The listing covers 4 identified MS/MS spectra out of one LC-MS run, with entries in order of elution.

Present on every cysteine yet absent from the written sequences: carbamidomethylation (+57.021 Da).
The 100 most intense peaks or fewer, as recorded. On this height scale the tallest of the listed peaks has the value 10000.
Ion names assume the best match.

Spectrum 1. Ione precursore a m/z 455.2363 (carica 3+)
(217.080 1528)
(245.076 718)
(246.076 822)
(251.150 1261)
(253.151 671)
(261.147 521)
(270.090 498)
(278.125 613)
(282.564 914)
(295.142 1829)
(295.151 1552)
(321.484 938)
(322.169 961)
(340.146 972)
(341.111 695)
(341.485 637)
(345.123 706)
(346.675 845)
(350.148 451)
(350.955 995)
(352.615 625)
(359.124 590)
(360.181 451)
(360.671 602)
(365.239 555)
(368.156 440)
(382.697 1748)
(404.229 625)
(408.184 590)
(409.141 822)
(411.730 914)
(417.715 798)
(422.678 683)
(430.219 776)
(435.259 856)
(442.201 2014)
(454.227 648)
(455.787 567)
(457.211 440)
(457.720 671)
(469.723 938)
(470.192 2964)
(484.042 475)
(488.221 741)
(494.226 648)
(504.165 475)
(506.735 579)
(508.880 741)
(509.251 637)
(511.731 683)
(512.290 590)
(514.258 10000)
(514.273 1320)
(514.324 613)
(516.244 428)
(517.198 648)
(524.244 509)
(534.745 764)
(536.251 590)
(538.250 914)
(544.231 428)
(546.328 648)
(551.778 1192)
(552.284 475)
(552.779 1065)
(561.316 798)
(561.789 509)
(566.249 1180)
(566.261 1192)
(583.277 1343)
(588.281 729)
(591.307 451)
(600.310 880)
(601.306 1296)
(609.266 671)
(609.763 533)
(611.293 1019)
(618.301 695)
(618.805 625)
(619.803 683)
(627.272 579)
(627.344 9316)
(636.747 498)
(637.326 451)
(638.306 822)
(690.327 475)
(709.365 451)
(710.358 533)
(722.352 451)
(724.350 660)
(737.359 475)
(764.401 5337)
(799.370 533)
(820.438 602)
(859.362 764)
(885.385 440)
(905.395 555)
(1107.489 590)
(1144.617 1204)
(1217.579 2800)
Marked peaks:
514.258 → y4
627.344 → y5
764.401 → y6
470.192 → b4-NH3
1217.579 → y10-H2O
382.697 → y6++
295.151 → y2-NH3
583.277 → b5-NH3
551.778 → y9-H2O++
340.146 → int. AMH
600.310 → b5
341.111 → int. DEN-H2O
618.301 → y10++
618.805 → y10++ M+1
360.671 → b6-NH3++
359.124 → int. DEN
552.284 → y9-H2O++ M+1
737.359 → b6
360.181 → b6-H2O++
709.365 → a6
Peptide call: KDENLHLAMHR
Confidence: 90%
Observed mass: 1362.687 Da
Stretches of unproven order: D2-L5, A8-R11

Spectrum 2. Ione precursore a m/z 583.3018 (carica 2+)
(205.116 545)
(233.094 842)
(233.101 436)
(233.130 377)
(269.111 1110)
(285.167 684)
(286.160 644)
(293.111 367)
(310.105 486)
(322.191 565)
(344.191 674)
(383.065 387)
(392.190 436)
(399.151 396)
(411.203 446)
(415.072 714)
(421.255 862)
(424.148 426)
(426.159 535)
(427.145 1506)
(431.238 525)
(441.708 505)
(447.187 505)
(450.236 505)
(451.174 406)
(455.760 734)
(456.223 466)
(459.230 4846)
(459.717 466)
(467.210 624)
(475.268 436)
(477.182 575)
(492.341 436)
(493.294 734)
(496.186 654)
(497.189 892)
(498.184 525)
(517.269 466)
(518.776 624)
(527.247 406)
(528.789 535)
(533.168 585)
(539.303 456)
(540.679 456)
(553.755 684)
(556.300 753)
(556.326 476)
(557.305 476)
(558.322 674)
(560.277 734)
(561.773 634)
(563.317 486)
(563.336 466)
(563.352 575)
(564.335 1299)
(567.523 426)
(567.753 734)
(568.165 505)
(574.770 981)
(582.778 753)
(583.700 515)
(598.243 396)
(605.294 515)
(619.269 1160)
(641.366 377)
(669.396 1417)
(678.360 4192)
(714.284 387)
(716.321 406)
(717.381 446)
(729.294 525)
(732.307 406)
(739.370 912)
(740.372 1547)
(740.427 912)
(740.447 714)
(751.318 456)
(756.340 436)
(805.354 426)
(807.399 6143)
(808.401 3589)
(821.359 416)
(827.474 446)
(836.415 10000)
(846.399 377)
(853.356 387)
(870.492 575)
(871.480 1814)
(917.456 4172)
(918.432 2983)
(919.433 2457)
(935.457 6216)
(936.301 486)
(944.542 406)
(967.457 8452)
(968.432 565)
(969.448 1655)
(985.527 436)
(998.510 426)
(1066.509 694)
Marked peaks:
836.415 → y8
967.457 → y9
739.370 → y7
1066.509 → y10
Peptide call: VVMPYTAADAK
Confidence: 90%
Observed mass: 1164.589 Da
Stretches of unproven order: Y5-K11
Another precursor seems to contribute: TMQEDAAVFR, charge 2, m/z 584.27; its peaks: b2 233.094, y3 421.255, y6 678.360, y7 807.399, y8 935.457

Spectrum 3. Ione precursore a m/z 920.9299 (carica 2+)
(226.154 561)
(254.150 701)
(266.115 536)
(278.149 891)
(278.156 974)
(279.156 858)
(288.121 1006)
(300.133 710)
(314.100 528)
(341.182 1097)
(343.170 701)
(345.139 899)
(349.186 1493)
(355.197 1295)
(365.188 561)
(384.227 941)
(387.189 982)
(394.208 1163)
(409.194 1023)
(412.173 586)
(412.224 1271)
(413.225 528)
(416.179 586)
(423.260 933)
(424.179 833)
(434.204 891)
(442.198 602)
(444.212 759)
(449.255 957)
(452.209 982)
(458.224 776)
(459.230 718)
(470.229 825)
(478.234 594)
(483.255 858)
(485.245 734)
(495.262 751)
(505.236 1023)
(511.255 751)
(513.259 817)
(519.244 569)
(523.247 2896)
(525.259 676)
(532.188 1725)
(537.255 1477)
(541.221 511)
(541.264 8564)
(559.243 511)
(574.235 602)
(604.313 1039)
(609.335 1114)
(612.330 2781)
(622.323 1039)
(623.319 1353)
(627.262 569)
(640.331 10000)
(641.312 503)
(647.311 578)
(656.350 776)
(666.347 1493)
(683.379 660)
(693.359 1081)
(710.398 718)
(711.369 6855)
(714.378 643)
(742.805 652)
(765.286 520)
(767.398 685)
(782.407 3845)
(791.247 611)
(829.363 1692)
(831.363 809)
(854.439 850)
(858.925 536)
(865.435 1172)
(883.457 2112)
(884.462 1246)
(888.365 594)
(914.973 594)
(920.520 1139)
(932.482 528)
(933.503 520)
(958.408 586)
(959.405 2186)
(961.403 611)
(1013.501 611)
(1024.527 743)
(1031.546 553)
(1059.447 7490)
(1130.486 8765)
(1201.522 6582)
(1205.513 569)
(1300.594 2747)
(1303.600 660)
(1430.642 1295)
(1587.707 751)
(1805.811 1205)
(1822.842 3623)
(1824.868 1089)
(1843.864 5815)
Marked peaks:
640.331 → b7
1130.486 → y9
541.264 → b6
1059.447 → y8
711.369 → b8
1201.522 → y10
782.407 → b9
523.247 → b6-H2O
1300.594 → y11
883.457 → b10
829.363 → y6
537.255 → y4
355.197 → int. PVSA
412.224 → b5
884.462 → b10 M+1
865.435 → b10-H2O
394.208 → b5-H2O
341.182 → b4
693.359 → b8-H2O
622.323 → b7-H2O
409.194 → y3
288.121 → int. SAE
387.189 → int. VSAE
278.156 → y2
384.227 → a5
1587.707 → y14
254.150 → b3
683.379 → a8
958.408 → y7
519.244 → y4-H2O
226.154 → a3
413.225 → b5 M+1
Peptide call: GPVSAEVAATEYEQMMK
Confidence: 98%
Observed mass: 1839.845 Da
Stretches of unproven order: G1-V3, Y12-E13, M16-K17

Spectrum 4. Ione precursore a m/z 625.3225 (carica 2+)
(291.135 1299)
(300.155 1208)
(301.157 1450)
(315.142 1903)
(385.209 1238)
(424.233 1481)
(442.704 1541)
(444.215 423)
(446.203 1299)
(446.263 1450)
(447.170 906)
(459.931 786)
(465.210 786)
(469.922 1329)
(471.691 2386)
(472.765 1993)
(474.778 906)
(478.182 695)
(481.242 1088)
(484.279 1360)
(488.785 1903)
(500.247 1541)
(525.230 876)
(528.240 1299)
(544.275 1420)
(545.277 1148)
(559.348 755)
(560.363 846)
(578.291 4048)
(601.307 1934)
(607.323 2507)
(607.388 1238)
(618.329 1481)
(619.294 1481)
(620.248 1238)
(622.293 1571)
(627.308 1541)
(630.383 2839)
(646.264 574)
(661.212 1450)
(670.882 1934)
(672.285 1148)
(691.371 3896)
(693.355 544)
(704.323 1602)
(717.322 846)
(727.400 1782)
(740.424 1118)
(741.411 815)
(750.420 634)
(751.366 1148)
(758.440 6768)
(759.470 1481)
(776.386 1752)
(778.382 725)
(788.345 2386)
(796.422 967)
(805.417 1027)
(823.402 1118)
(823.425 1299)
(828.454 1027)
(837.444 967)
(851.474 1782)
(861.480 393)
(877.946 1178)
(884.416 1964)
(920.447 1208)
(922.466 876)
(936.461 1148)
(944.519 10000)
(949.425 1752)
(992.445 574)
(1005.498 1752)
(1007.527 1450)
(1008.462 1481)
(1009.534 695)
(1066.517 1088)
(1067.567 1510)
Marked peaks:
944.519 → y8
758.440 → y7
630.383 → y6
472.765 → y8++
446.263 → y4
385.209 → int. AIEA
620.248 → b5
300.155 → int. EAV
740.424 → y7-H2O
741.411 → y7-NH3
559.348 → y5
Peptide call: SSMWQAIEAVK
Confidence: 90%
Observed mass: 1248.630 Da
Stretches of unproven order: S1-M3, E8-K11

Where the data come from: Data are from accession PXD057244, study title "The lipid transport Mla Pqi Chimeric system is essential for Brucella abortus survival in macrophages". The biological source of the sample is Brucella abortus. Enzyme: trypsin. For these measurements the instrument was timsTOF Pro.